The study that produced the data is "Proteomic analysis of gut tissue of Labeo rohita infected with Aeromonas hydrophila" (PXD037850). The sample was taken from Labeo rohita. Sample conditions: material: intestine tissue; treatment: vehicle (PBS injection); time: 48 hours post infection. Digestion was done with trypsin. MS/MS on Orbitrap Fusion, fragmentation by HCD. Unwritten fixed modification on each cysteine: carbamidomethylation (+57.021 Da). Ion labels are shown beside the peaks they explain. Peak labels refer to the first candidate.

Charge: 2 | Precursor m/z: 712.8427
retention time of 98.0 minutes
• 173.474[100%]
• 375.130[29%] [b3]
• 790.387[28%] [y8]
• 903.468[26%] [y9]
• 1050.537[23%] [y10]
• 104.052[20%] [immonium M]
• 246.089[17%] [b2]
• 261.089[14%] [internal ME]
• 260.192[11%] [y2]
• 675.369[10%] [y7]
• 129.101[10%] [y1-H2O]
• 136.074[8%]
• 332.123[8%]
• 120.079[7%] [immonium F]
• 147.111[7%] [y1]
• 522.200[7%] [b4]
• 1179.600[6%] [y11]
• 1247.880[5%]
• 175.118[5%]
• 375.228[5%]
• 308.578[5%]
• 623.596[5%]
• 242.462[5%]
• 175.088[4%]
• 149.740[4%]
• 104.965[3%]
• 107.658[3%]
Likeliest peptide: [+43.0058]-AMEFLDGDSGVLK (85%)
Precursor error: +3.9 ppm
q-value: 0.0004
Observed mass: 1423.671 Da
Order not fixed by the main ion series: A1-M2, G7-V11